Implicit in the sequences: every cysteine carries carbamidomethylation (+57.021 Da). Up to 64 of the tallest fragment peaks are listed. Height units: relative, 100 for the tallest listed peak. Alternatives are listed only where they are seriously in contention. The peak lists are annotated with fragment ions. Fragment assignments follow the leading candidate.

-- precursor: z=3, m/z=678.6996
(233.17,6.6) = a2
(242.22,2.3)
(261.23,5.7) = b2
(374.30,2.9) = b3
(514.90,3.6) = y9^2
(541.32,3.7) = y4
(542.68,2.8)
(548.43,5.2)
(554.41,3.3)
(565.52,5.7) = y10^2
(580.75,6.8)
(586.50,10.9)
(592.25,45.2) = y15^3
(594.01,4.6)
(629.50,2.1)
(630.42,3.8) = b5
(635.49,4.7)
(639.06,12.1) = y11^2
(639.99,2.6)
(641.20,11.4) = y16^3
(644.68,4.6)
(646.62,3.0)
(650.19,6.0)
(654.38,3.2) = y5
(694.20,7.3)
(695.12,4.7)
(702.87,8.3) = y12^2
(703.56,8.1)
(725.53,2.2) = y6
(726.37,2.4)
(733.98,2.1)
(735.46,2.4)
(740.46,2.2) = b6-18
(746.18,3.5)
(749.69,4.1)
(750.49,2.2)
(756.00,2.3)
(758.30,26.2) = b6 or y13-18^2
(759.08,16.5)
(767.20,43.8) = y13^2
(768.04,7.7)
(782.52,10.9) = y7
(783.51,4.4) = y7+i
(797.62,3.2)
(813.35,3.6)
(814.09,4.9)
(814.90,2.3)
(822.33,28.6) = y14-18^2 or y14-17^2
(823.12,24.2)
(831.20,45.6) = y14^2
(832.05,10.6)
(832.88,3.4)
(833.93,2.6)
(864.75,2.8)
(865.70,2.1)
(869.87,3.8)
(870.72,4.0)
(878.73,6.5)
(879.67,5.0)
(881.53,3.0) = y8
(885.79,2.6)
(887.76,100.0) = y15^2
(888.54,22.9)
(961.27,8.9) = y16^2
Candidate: LFLQQQFTFVGALQHTR 0.99
Calculated monoisotopic mass: 2033.0847 Da
Precursor mass error: -3.8 ppm
Intensity explained: 63%
Source protein: Sperm acrosome associated 9 (SPACA9, A0A8V1AHR8)
Residues: 17-33
Neutral mass: 2033.077 Da
Residues the ladder does not order: Q14-R17

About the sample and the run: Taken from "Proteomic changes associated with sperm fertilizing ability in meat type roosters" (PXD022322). The sample material stems from Gallus gallus. Conditions of this sample: material: spermatozoa. The proteins underwent trypsin digestion. Spectra from LTQ Orbitrap Velos. Expect fragment mass errors of up to 0.5 m/z.